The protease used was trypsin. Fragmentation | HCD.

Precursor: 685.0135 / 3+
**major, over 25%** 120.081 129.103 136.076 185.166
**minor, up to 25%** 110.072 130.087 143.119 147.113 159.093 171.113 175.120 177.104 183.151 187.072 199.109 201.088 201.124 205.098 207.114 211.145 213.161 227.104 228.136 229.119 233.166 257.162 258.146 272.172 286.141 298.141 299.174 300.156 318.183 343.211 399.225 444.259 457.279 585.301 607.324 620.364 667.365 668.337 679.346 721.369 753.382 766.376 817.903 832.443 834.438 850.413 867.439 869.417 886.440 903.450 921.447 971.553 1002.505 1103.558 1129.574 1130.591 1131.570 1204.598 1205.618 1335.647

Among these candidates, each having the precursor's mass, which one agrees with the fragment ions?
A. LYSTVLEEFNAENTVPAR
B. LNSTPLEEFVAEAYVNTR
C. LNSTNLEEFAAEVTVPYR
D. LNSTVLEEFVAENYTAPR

D, namely LNSTVLEEFVAENYTAPR.

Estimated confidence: 99%
Ions assigned:
F immonium: 120.081
Y immonium: 136.076
y1: 175.120
b2: 228.136
y2: 272.172
b3-NH3: 298.141
internal VAE: 300.156
internal FVA: 318.183
y3: 343.211
y4: 444.259
y5: 607.324
precursor-NH3^3: 679.346
y6: 721.369
y7: 850.413
y8: 921.447
y9-H2O: 1002.505